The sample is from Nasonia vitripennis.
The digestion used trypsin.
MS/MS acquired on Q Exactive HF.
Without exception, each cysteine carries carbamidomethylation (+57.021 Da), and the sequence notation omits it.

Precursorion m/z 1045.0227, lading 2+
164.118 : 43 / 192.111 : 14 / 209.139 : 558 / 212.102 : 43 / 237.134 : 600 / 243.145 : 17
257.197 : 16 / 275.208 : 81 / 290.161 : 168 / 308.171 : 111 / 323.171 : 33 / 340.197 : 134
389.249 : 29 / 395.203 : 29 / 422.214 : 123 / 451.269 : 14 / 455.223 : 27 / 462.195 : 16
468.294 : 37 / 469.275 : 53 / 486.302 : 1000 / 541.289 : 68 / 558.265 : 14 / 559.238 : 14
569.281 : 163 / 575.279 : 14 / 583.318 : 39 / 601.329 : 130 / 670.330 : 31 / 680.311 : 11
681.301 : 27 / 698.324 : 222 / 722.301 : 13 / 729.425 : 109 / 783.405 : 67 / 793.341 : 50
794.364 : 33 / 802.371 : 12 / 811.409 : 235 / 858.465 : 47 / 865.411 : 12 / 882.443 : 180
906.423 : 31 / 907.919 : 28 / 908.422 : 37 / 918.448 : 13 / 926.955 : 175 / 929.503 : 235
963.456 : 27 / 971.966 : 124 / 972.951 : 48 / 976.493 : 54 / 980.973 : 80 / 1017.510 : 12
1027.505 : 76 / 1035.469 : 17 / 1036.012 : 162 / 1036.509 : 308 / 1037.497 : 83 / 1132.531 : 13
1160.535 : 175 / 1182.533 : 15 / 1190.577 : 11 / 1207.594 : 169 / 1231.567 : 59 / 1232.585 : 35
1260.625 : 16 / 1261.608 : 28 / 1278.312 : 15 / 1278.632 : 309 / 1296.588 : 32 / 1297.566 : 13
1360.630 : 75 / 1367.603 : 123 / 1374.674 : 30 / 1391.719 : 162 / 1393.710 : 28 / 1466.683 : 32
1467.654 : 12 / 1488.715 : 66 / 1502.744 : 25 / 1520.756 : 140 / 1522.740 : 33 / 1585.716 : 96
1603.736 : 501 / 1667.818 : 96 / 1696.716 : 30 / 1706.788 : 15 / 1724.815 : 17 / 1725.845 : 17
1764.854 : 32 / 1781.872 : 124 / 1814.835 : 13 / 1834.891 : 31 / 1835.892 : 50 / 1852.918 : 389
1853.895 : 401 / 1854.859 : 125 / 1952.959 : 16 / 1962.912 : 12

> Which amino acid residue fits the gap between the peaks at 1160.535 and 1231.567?
The gap comes to 71.032. The residue that fits is alanine (A), residue mass 71.037.

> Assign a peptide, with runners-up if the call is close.
HVANFEIAYDAEKDPNKK, probability 99%

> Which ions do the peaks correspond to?
275.208: y2; 389.249: y3; 486.302: y4; 601.329: y5; 729.425: y6; 858.465: y7; 929.503: y8; 1207.594: y10; 1278.632: y11; 1391.719: y12; 1520.756: y13; 1667.818: y14; 1781.872: y15; 1852.918: y16; 926.955: y16 2+; 976.493: y17 2+; 237.134: b2; 308.171: b3; 422.214: b4; 569.281: b5; 698.324: b6; 811.409: b7; 882.443: b8; 1160.535: b10; 1231.567: b11; 1488.715: b13; 1603.736: b14; 802.371: b14 2+; 1814.835: b16; 907.919: b16 2+; 971.966: b17 2+; 257.197: y2-H2O; 468.294: y4-H2O; 469.275: y4-NH3; 583.318: y5-H2O; 1190.577: y10-NH3; 1260.625: y11-H2O; 1261.608: y11-NH3; 1502.744: y13-H2O; 1764.854: y15-NH3; 1834.891: y16-H2O; 1835.892: y16-NH3; 918.448: y16-NH3 2+; 290.161: b3-H2O; 680.311: b6-H2O; 681.301: b6-NH3; 865.411: b8-NH3; 1027.505: b9-H2O; 1585.716: b14-H2O; 963.456: b17-NH3 2+; 209.139: a2; 541.289: a5; 670.330: a6; 1036.012: prec-H2O 2+; 1036.509: prec-NH3 2+; 212.102: internal-PN; 243.145: internal-NK; 340.197: internal-PNK; 455.223: internal-KDPN; 462.195: internal-ANFE; 908.422: b16 2+ isotope